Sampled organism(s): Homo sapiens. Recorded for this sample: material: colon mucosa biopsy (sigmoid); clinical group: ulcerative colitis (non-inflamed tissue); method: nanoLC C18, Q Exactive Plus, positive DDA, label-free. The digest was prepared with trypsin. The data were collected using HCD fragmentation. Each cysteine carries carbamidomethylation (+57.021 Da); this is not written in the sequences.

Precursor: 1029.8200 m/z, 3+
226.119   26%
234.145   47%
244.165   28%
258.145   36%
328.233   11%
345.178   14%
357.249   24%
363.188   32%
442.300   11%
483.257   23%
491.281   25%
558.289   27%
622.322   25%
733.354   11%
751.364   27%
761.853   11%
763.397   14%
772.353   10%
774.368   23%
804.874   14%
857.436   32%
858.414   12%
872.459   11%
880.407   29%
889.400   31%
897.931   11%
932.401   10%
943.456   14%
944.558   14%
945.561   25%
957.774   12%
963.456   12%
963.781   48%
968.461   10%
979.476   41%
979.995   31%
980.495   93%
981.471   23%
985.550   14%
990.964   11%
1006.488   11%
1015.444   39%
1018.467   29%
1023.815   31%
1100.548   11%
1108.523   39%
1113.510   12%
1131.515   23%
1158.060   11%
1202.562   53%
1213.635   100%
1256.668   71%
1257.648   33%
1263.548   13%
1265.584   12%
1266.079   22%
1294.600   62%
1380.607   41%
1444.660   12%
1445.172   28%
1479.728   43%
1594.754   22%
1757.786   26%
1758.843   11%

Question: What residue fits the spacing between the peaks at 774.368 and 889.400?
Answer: A residue mass of 115.027, that of aspartate (D), matches the observed gap of 115.032.

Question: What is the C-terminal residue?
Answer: It is lysine (K).

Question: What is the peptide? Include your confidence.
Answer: AKKDDTDDEIAKYDGKWEVEEMKESK - almost certain

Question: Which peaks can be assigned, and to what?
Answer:
234.145	y2 +SK
363.188	y3 +E
491.281	y4 +K
622.322	y5 +M
751.364	y6 +E
880.407	y7 +E
979.476	y8 +V
1108.523	y9 +E
1294.600	y10 +W
1479.728	y12 +GK
1594.754	y13 +D
1757.786	y14 +Y
943.456	y15^2 +K
1265.584	y21^2
1380.607	y23^2 +DD
1444.660	y24^2 +K
328.233	b3 +AKK
558.289	b5 +DD
774.368	b7 +TD
889.400	b8 +D
1131.515	b10 +EI
1202.562	b11 +A
804.874	b14^2 +KYD
345.178	y3-H2O
733.354	y6-H2O
1113.510	b10-H2O
981.471	b17-H2O^2
1023.815	prec-H2O^3
258.145	internal KE
1266.079	y21^2 iso1
1445.172	y24^2 iso1

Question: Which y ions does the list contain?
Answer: y2, y3, y4, y5, y6, y7, y8, y9, y10, y12, y13, y14, y15, y21, y23 and y24.

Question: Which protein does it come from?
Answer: Calnexin (CANX, P27824), residues 88 to 113.

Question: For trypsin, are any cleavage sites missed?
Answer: missed=5; after K2, K3, K12, K16 and K23.